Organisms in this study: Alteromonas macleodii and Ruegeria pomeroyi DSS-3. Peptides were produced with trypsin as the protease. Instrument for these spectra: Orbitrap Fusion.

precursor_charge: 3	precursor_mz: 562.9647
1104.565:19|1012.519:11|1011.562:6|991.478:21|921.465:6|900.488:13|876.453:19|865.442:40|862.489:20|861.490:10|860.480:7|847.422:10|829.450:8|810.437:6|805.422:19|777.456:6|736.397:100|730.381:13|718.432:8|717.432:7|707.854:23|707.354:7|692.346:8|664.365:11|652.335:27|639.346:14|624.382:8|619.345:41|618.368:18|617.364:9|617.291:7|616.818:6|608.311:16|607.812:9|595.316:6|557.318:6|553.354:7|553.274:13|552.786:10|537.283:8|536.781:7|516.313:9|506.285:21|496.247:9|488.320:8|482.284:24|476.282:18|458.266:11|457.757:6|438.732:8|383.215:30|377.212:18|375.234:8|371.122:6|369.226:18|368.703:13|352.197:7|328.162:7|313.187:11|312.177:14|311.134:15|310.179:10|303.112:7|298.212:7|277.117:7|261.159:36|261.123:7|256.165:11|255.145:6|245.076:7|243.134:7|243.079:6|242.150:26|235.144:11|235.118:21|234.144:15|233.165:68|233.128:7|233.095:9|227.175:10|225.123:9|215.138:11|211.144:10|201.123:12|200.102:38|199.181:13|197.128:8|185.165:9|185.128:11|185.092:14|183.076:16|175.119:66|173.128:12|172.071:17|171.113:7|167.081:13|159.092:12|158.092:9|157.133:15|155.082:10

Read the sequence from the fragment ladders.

The precursor m/z of 562.9647 at charge 3+ translates to a neutral mass of 1685.872 Da.

y ions, from the C-terminus, starting at water plus a proton (19.018):
y1 175.119: +156.101 = R
y2 312.177: +137.058 = H
y3 383.215: +71.038 = A
y4 482.284: +99.069 = V
y5 619.345: +137.061 = H
y6 805.422: +186.077 = W
y7 876.453: +71.031 = A
y8 991.478: +115.025 = D
y9 1104.565: +113.087 = L/I
From the last y ion up to MH+: 582.31 = an unread stretch

Putting the steps together: [582.31]LDAWHVAHR. This is not a full sequence. Each L may be isoleucine.

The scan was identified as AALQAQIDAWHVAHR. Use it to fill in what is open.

582.31: AALQAQ, 582.313 by calculation
Its calculated mass is 1685.875 Da, and the precursor gives 1685.872.

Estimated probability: 0.99
Explained peaks:
y1-17	158.092
imm. W	159.092
y1	175.119
y4-17^2	233.128
b3	256.165
y5^2	310.179
y2	312.177
ALQ internal	313.187
QAQ internal	328.162
y3	383.215
y7^2	438.732
y4	482.284
y8^2	496.247
y9^2	552.786
y10-18^2	607.812
y10-17^2	608.311
y10^2	616.818
y5	619.345
y11^2	652.335
y12-18^2	707.354
y12-17^2	707.854
y6	805.422
b9-17	865.442
y7	876.453
y8	991.478
y9	1104.565
Likely also present: NGMGAEDPHILMSVSK (3+), giving b2 172.071, y2 234.144, b3 303.112, y6 664.365, y7 777.456, y9 1011.562